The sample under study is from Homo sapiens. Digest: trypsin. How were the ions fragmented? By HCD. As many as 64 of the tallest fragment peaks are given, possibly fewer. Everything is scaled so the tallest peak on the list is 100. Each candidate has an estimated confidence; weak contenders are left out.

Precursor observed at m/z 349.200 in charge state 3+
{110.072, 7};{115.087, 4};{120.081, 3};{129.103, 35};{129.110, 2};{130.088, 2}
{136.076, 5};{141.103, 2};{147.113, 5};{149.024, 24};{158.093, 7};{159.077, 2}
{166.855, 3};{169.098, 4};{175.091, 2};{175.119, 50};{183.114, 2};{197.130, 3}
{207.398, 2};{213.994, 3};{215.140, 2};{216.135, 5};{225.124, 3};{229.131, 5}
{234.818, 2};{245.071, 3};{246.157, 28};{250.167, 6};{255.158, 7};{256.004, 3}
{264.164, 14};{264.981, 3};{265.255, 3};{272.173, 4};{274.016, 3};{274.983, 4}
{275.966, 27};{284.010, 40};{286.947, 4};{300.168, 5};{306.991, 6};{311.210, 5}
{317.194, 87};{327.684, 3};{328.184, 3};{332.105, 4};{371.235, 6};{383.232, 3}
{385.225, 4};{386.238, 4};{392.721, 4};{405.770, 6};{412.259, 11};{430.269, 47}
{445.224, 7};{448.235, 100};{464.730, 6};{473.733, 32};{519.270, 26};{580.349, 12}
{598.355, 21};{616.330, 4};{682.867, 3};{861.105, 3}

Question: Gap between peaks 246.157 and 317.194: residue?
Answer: A gap of 71.037 fits alanine (A), residue mass 71.037.

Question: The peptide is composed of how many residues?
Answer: Number of residues: 10.

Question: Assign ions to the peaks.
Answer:
175.12  y1
246.16  y2
317.19  y3
448.24  y4
519.27  y5
616.33  y6
216.14  b2
430.27  b4
264.16  b5++
598.36  b6
158.09  y1-NH3
229.13  y2-NH3
300.17  y3-NH3
311.21  b3-H2O
412.26  b4-H2O
255.16  b5-H2O++
580.35  b6-H2O
141.10  PA-CO internal
169.10  PA internal
197.13  IT-H2O internal
215.14  IT internal
383.23  ITPA internal

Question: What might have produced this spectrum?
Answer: {"SKITPAMAAR": 0.99}

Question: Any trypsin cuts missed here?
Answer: 1 altogether: after K2.